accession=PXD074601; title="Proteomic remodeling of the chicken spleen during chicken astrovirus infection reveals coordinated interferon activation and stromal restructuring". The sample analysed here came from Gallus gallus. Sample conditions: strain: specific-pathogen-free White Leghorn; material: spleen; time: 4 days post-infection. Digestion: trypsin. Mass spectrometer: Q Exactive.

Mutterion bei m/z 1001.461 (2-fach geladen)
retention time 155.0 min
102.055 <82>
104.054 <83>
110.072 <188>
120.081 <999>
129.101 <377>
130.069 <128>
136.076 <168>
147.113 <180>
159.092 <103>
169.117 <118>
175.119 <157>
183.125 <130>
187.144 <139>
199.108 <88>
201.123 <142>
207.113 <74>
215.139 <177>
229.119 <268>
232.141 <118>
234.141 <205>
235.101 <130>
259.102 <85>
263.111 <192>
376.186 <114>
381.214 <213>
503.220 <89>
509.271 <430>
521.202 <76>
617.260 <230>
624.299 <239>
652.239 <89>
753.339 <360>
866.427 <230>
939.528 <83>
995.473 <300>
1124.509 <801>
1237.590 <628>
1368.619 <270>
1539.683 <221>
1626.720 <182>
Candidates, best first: {"IDFSGNMIEEIEDGAFSK": "confident"}
Modifications: none
Theoretical neutral mass: 2000.9037 Da
Share of listed intensity explained: 76%
Neutral mass: 2000.907 Da
Order taken from the database: I1-D2, G5-N6, G14-A15
Ion assignments: 102.055 imm E | 104.054 imm M | 120.081 imm F | 129.101 y1-H2O | 147.113 y1 | 201.123 a2 | 229.119 b2 | 234.141 y2 | 259.102 SGN internal | 376.186 b3 | 381.214 y3 | 503.220 MIEE internal | 509.271 y5 | 617.260 b6-NH3 | 624.299 y6 | 753.339 y7 | 866.427 y8 | 995.473 y9 | 1124.509 y10 | 1237.590 y11 | 1368.619 y12 | 1539.683 y14 | 1626.720 y15